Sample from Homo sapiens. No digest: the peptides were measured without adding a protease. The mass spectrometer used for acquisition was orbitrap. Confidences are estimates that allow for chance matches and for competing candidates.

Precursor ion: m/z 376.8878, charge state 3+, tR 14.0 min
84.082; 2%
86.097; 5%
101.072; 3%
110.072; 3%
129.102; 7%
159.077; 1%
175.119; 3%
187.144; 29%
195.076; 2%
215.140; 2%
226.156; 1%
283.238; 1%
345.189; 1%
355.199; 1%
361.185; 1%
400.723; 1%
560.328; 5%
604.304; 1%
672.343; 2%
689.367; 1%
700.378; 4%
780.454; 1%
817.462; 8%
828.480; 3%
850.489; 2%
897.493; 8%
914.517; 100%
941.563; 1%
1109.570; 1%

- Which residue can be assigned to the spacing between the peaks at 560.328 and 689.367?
  Here the gap is 129.039, a match for glutamate (E) with its residue mass of 129.043.

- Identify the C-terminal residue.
  It is arginine (R).

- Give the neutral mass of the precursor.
  Applying (m/z − 1.00728) × 3 yields 1127.642 Da.

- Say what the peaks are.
  175.12 is y1 +R; 560.33 is y4 +QRT; 689.37 is y5 +E; 345.19 is y5++; 817.46 is y6 +K; 914.52 is y7 +P; 215.14 is b2 +TI; 672.34 is y5-NH3; 400.72 is y6-NH3++; 897.49 is y7-NH3; 187.14 is a2; 226.16 is int(PK); 355.20 is int(PKE); 84.08 is Imm-K-NH3; 86.10 is Imm-L/I; 101.07 is Imm-Q

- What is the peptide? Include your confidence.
  TIPKEQRTR
Confidence in the match: very high, 99%

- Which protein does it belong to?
  Coatomer subunit beta' (COPB2, P35606), residues 612 to 620.